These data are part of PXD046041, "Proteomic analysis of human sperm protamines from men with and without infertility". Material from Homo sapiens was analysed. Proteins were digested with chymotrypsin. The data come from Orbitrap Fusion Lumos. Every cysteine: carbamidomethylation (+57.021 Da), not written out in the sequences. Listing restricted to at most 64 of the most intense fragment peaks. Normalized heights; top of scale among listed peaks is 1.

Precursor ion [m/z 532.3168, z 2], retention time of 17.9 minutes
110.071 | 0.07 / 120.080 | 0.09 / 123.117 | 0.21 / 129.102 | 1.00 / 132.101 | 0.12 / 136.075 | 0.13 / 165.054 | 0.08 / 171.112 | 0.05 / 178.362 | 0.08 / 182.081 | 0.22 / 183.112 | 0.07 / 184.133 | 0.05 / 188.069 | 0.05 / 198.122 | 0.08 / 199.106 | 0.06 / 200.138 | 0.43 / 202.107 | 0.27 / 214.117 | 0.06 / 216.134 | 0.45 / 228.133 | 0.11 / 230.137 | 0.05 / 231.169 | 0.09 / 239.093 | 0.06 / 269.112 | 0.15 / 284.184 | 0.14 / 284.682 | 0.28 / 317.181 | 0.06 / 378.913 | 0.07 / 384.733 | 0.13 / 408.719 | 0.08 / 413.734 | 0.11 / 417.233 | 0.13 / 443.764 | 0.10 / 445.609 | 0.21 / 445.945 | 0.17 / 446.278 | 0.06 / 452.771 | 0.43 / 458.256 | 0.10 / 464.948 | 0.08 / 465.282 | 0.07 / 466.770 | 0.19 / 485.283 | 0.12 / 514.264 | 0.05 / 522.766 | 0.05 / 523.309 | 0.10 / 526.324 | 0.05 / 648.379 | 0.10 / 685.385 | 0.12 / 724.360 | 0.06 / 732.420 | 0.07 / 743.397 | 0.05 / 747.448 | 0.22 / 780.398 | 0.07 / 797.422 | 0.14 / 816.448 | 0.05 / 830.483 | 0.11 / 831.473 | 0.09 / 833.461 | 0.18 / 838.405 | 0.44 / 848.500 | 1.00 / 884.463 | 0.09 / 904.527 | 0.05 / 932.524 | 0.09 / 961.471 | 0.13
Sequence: SKTVRFNVL
Chance of being right: 99%
Could also be: nothing close
PTMs: none; Molecular formula: C48H82N14O13; Calculated mass: 1062.6186 Da; Error: +0.4 ppm; Share of listed intensity explained: 34%; Bond coverage: 5 of 8; Source protein: Small ribosomal subunit protein uS17 (RPS11, P62280); Precursor neutral mass: 1062.619 Da
Peak assignments: 120.080 is imm. F, 132.101 is y1, 198.122 is b2-H2O, 199.106 is b2-NH3, 216.134 is b2, 231.169 is y2, 317.181 is b3, 408.719 is b7-NH3 2+, 417.233 is b7 2+, 458.256 is b8-NH3 2+, 466.770 is b8 2+, 523.309 is parent-H2O 2+, 648.379 is y5, 747.448 is y6, 830.483 is y7-H2O, 831.473 is y7-NH3, 833.461 is b7, 848.500 is y7, 904.527 is a8, 932.524 is b8